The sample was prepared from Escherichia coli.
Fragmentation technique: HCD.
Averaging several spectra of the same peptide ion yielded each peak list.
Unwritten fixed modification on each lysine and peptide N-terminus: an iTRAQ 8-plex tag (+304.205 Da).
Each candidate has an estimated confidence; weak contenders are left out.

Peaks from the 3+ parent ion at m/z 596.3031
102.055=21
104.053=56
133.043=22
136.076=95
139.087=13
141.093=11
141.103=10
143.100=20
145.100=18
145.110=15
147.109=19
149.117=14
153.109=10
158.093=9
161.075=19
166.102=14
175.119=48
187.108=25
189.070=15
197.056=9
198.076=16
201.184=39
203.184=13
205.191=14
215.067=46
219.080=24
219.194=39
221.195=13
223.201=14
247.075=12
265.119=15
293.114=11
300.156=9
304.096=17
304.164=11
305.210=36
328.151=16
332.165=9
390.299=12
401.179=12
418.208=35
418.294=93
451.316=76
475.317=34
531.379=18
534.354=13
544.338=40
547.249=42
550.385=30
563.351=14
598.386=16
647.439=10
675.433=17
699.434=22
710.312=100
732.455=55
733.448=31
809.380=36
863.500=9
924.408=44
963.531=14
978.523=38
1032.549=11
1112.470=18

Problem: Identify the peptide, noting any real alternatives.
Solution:
1. IGSLGMDVYENER (confidence 99%)

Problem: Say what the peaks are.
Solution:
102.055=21 [imm(E)]
104.053=56 [imm(M)]
133.043=22 [unknown]
136.076=95 [imm(Y)]
139.087=13 [unknown]
141.093=11 [unknown]
141.103=10 [unknown]
143.100=20 [unknown]
145.100=18 [unknown]
145.110=15 [unknown]
147.109=19 [unknown]
149.117=14 [unknown]
153.109=10 [unknown]
158.093=9 [y1-NH3]
161.075=19 [int GM-CO]
166.102=14 [unknown]
175.119=48 [y1]
187.108=25 [unknown]
189.070=15 [int GM]
197.056=9 [unknown]
198.076=16 [unknown]
201.184=39 [unknown]
203.184=13 [unknown]
205.191=14 [unknown]
215.067=46 [unknown]
219.080=24 [int MD-CO]
219.194=39 [unknown]
221.195=13 [unknown]
223.201=14 [unknown]
247.075=12 [int MD]
265.119=15 [y4-H2O(2+)]
293.114=11 [int YE]
300.156=9 [unknown]
304.096=17 [int GMD]
304.164=11 [y2]
305.210=36 [cleaved tag]
328.151=16 [unknown]
332.165=9 [unknown]
390.299=12 [a1]
401.179=12 [y3-NH3]
418.208=35 [y3]
418.294=93 [b1]
451.316=76 [unknown]
475.317=34 [b2]
531.379=18 [unknown]
534.354=13 [a3]
544.338=40 [b3-H2O]
547.249=42 [y4]
550.385=30 [unknown]
563.351=14 [unknown]
598.386=16 [unknown]
647.439=10 [a4]
675.433=17 [b4]
699.434=22 [unknown]
710.312=100 [y5]
732.455=55 [b5]
733.448=31 [b5 13C]
809.380=36 [y6]
863.500=9 [b6]
924.408=44 [y7]
963.531=14 [unknown]
978.523=38 [b7]
1032.549=11 [unknown]
1112.470=18 [y9]